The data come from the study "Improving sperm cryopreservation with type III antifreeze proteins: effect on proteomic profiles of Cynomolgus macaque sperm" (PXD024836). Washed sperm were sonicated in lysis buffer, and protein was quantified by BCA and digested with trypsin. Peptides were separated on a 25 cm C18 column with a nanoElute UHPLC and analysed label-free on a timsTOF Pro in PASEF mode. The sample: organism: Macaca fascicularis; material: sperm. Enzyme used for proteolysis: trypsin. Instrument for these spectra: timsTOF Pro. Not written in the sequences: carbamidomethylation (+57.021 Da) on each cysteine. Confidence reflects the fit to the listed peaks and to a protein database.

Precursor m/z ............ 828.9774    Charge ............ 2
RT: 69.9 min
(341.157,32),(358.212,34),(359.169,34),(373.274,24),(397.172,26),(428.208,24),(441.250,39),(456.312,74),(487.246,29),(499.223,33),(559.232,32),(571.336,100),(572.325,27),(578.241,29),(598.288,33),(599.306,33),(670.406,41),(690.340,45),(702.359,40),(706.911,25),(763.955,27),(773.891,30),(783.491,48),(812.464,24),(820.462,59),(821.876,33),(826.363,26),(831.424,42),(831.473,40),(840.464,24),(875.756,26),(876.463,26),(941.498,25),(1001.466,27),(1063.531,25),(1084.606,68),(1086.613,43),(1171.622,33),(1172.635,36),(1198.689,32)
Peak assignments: b3 = 358.212, b4-H2O = 441.250, y4 = 456.312, y5 = 571.336, y6 = 670.406, y13++ = 706.911, y7 = 783.491, prec-NH3++ = 820.462, b10 = 1086.613, y11 = 1198.689
Assignment: MILTLNSTLVDPIVK
Certainty: 0.99
Also possible: none
Elemental formula: C75H133N17O22S | Calculated monoisotopic mass: 1655.9532 Da | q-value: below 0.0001